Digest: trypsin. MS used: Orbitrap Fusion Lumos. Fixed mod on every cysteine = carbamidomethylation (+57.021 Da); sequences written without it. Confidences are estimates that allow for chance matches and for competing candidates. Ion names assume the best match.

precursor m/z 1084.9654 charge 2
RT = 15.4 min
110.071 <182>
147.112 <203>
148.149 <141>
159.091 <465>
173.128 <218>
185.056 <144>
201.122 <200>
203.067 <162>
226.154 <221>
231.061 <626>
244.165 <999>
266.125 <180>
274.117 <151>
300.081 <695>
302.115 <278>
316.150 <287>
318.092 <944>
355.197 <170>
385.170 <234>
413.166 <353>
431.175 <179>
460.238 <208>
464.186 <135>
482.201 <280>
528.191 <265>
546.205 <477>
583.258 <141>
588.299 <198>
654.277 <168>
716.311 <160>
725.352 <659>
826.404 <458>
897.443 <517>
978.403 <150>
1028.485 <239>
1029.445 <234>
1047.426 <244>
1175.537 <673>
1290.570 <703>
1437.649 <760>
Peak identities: [(147.112, "y1"), (244.165, "y2"), (460.238, "y4"), (588.299, "y5"), (725.352, "y6"), (826.404, "y7"), (897.443, "y8"), (1028.485, "y9"), (1175.537, "y10"), (1290.570, "y11"), (1437.649, "y12"), (231.061, "b2"), (318.092, "b3"), (431.175, "b4"), (546.205, "b5"), (226.154, "y2-H2O"), (355.197, "y3-H2O"), (300.081, "b3-H2O"), (413.166, "b4-H2O"), (528.191, "b5-H2O"), (203.067, "a2"), (173.128, "SL-CO internal"), (201.122, "SL internal"), (266.125, "HQ internal"), (274.117, "DW-CO internal"), (302.115, "DW internal"), (316.150, "DSL internal"), (482.201, "HQSE internal"), (110.071, "Imm-H"), (159.091, "Imm-W")]
Top candidate: DDSLDWFDFMATHQSEPK [very strong]
Chemical formula: C96H133N23O33S | Precursor error: +0.3 ppm | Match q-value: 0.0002 | Order taken from the database: S15-E16